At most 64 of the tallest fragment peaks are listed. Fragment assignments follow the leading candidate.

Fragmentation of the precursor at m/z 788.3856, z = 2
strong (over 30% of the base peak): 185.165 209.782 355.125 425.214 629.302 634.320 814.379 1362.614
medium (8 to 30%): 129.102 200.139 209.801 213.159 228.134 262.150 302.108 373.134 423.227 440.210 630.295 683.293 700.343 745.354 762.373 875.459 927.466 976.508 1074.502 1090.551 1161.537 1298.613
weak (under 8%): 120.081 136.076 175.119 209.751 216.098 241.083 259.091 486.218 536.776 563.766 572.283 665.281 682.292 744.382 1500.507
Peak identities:
  423.227 y3
  634.320 y5
  762.373 y6
  875.459 y7
  976.508 y8
  1090.551 y9
  259.091 b2
  373.134 b3
  486.218 b4
  814.379 b7
  129.102 y1-H2O
  745.354 y6-NH3
  536.776 y9-H2O²⁺
  241.083 b2-H2O
  355.125 b3-H2O
  683.293 b6-H2O
  200.139 int NL-CO
  216.098 int NT
  228.134 int NL
  120.081 imm F
Potential peptides:
* EENLNTLQPNFEK 99%
Elemental formula: C68H106N18O25
Monoisotopic mass: 1574.7577 Da
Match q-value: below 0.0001
Protein's organism: Liquorilactobacillus hordei
Order taken from the database: P9-N10, F11-K13

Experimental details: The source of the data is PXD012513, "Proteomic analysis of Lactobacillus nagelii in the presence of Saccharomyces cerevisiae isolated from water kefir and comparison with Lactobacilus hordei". Sample conditions: organism: Liquorilactobacillus hordei; strain: TMW 1.1822; material: whole culture cells; treatment: none (single culture); time: 10 hour; medium: water kefir medium. Peptides were produced with trypsin as the protease. Precursors were fragmented using HCD; instrument: Q Exactive HF.